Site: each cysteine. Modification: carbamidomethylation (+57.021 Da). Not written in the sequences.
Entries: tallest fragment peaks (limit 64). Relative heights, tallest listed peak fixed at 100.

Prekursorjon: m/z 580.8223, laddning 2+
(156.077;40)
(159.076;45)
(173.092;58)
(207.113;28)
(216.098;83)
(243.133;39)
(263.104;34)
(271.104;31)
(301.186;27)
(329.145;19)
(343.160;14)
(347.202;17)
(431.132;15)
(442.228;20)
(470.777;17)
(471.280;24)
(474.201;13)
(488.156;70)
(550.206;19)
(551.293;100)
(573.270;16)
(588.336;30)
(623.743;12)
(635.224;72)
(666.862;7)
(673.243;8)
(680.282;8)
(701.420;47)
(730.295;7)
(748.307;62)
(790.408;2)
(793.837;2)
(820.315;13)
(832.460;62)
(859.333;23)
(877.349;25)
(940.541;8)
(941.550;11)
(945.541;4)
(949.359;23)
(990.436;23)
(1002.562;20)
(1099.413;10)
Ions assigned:
m/z 588.336: y5
m/z 701.420: y6 +I
m/z 832.460: y7 +M
m/z 945.541: y8 +L
m/z 1002.562: y9 +G
m/z 159.076: b2 +SA
m/z 216.098: b3 +G
m/z 329.145: internal DNV
m/z 343.160: internal IDN
m/z 442.228: internal IDNV
m/z 474.201: internal MIDN
Likeliest peptide: SAGLMIDNVLK
Confidence in the match: 99%
Lower-ranked matches: none
Bond coverage: 5 of 10
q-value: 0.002
Residues the ladder does not order: S1-A2, D7-K11

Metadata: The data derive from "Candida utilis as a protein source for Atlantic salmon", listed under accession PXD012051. Source organism: Salmo salar. Conditions of this sample: material: blood plasma. Digested with trypsin. The instrument used was Q Exactive.